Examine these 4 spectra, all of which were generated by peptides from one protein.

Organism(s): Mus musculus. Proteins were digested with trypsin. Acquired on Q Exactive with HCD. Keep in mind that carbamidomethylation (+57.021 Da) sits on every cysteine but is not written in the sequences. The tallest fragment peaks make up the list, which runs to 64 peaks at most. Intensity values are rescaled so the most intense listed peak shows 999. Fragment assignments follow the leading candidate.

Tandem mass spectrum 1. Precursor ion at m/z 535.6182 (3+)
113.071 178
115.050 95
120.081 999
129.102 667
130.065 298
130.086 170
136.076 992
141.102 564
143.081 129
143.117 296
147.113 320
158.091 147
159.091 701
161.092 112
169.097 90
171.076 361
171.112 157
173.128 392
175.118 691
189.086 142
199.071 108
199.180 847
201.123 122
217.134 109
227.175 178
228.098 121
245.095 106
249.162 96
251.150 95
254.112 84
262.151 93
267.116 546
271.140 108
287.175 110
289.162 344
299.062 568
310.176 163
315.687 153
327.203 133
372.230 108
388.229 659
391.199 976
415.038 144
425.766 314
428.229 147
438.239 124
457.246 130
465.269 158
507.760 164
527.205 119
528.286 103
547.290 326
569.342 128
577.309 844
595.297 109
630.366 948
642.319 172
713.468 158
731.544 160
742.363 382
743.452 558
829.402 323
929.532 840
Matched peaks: y1-NH3 158.091 | imm(W) 159.091 | y1 175.118 | a2 189.086 | b2-H2O 199.071 | y2 289.162 | y4++ 315.687 | y5++ 372.230 | y3 388.229 | y6++ 465.269 | int. LK[+114.0429]VN 569.342 | y4 630.366 | y5 743.452 | y6 929.532
Proposed peptide: ESTSTGIWLK[+114.0429]VNR
Confidence in the match: 0.99

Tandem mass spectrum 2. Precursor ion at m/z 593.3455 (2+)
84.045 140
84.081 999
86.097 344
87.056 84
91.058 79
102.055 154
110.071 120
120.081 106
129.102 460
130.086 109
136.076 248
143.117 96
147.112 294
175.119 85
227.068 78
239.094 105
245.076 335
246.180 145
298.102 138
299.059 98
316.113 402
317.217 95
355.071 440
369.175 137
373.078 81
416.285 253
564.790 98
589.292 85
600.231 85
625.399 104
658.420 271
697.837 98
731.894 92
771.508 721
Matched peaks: imm(E-H2O) 84.045 | imm(K-NH3) 84.081 | imm(L/I) 86.097 | a1 102.055 | y1-H2O 129.102 | y1-NH3 130.086 | y1 147.112 | b2-H2O 227.068 | b2 245.076 | y2 246.180 | b3-H2O 298.102 | b3 316.113 | y3 317.217 | y4 416.285 | y5 658.420 | y6 771.508
Proposed peptide: EDAVLK[+114.0429]VAVK
Confidence in the match: 0.99

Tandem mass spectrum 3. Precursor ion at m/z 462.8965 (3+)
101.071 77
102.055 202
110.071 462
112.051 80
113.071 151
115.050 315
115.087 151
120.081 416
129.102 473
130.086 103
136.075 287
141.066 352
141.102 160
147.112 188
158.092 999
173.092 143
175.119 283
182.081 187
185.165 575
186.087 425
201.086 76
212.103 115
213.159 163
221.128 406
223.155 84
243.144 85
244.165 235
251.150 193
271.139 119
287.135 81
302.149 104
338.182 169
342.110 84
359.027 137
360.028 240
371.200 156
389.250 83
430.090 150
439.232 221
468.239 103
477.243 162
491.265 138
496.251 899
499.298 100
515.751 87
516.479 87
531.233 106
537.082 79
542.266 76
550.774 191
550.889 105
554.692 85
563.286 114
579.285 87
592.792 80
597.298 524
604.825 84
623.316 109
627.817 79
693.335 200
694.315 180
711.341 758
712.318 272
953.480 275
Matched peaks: imm(F) 120.081 | imm(Y) 136.075 | a2 158.092 | int. AT 173.092 | y1 175.119 | b2 186.087 | b3 287.135 | y2 338.182 | y3 439.232 | y7-H2O++ 468.239 | y7++ 477.243 | y4 496.251 | y8-NH3++ 542.266 | y8++ 550.774 | y5-H2O 579.285 | y9-NH3++ 592.792 | y5 597.298 | y10-H2O++ 627.817 | y6-H2O 693.335 | y6-NH3 694.315 | y6 711.341 | y7 953.480
Proposed peptide: NATFK[+114.0429]NTGTYR
Confidence in the match: 0.99

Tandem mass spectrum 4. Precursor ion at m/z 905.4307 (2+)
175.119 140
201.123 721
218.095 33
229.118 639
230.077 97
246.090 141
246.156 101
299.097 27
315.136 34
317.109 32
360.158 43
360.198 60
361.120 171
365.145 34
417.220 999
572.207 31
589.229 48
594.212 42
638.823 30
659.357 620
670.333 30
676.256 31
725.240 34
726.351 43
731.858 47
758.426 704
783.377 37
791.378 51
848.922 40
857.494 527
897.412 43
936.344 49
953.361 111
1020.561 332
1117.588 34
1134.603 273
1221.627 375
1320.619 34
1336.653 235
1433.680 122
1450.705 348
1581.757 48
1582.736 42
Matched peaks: y1 175.119 | a2 201.123 | int. MN-CO 218.095 | b2 229.118 | int. ND 230.077 | int. MN 246.090 | y2 246.156 | int. NDS-H2O 299.097 | int. NDS 317.109 | b3 360.158 | y3 360.198 | int. MND 361.120 | int. SNY 365.145 | y4 417.220 | b5-NH3 572.207 | b5 589.229 | y5 659.357 | b6 676.256 | y6 758.426 | y13++ 791.378 | y7 857.494 | b8-NH3 936.344 | b8 953.361 | y8 1020.561 | y9-NH3 1117.588 | y9 1134.603 | y10 1221.627 | y11 1336.653 | y12-NH3 1433.680 | y12 1450.705 | y13 1581.757
Proposed peptide: DIMNDSNYVVK[+114.0429]GNAR
Confidence in the match: 0.99

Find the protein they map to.
Macrophage colony-stimulating factor 1 receptor (Csf1r, P09581).

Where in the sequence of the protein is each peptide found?
NATFKNTGTYR (73-83), ESTSTGIWLKVNR (185-197), EDAVLKVAVK (605-614), DIMNDSNYVVKGNAR (800-814).

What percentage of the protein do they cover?
49/977 residues (5%).